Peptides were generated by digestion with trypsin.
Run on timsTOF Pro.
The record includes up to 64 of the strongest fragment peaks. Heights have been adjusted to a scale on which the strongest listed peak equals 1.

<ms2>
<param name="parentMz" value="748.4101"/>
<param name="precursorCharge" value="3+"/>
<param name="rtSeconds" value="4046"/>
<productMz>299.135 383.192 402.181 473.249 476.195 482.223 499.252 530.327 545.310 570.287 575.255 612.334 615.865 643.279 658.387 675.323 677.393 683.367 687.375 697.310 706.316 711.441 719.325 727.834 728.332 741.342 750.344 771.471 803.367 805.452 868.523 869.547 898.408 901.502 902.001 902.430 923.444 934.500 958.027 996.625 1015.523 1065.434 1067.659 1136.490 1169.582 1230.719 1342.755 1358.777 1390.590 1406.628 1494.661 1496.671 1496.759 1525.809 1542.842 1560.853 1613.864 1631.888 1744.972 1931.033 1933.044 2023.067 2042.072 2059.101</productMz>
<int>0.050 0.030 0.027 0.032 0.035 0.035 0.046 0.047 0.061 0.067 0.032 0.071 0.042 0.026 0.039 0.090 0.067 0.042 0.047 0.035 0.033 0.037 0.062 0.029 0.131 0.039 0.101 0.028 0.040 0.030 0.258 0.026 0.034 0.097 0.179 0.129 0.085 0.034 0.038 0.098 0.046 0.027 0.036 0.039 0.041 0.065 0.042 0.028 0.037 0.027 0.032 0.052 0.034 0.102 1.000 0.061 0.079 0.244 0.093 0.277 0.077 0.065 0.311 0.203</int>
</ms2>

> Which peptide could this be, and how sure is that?
ALQEGISWQYAKPLLAAEVR
Estimated confidence: 99%

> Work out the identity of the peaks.
482.223 b5-NH3; 499.252 b5; 612.334 b6; 615.865 y11^2; 658.387 y6; 771.471 y7; 868.523 y8; 901.502 y16^2; 902.001 y16^2+i; 996.625 y9; 1067.659 y10; 1230.719 y11; 1358.777 y12; 1613.864 y14-H2O; 1631.888 y14; 1744.972 y15; 1931.033 y17; 2042.072 y18-NH3; 2059.101 y18